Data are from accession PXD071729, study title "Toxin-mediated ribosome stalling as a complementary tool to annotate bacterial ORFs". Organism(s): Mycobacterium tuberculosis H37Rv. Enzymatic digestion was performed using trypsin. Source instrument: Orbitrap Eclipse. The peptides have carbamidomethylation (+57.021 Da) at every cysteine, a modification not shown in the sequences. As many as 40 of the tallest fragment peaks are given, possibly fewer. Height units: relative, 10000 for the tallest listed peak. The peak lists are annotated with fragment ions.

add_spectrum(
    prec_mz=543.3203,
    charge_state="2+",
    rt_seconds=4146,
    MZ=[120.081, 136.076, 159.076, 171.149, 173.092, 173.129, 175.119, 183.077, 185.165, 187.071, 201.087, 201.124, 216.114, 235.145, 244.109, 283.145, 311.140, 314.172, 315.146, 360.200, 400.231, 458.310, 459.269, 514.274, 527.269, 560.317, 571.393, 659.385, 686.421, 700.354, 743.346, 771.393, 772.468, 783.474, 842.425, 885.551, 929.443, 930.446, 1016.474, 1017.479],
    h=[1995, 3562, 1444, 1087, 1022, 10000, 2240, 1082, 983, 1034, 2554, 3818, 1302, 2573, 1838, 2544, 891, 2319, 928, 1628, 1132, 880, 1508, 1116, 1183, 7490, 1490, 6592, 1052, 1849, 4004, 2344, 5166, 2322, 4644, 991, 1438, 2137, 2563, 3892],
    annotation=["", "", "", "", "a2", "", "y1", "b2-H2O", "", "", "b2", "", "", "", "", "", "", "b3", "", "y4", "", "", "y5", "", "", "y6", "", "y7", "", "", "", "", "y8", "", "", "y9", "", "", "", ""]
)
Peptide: EAILVTVAGGR (prob. 0.99)
Calculated mass: 1084.6241 Da
Precursor mass error: +1.8 ppm
Share of listed intensity explained: 33%
Cleavages seen: 7 of 10
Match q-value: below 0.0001
Taxon: Mycobacterium tuberculosis
Precursor neutral mass: 1084.626 Da
Order not fixed by the main ion series: E1-A2, A8-G10
Probably mixed in: GWAAWNPQR, 2+, precursor 543.27. Ions: 244.109 [b2] | 315.146 [b3] | 400.231 [y3] | 514.274 [y4] | 700.354 [y5] | 771.393 [y6] | 842.425 [y7]